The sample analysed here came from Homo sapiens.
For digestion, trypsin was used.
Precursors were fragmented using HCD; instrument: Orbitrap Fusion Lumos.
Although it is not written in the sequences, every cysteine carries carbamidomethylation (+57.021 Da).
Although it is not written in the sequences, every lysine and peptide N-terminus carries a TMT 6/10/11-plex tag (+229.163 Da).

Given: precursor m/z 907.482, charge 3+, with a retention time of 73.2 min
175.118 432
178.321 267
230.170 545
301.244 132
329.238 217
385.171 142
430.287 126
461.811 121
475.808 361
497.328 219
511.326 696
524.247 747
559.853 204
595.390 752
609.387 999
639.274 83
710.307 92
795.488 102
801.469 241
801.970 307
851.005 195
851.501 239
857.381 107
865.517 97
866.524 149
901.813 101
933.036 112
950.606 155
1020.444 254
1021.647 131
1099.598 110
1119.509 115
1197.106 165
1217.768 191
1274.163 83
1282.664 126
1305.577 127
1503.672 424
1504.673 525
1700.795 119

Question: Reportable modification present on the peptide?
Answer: No modification to report.

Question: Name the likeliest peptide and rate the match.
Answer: VTYKAPVPTGEVYFADSFDR
ID confidence: 0.99
Competing matches: -

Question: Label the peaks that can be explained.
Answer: 609.387: b7++; 524.247: y4; 511.326: b5++; 230.170: whole tag; 1504.673: y13 isotope; 175.118: y1; 1503.672: y13; 475.808: b4++; 801.970: b11++ isotope; 1020.444: y8; 801.469: b11++; 851.501: b12++ isotope; 329.238: b1; 559.853: b6++; 851.005: b12++; 1217.768: b7; 950.606: b4; 385.171: int(PTGE); 301.244: a1; 1021.647: b5; 1305.577: y11; 430.287: b2; 1119.509: y9; 857.381: y7; 901.813: parent-NH3+++; 710.307: y6; 639.274: y5

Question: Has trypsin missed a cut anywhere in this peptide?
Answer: After K4; 1 in total.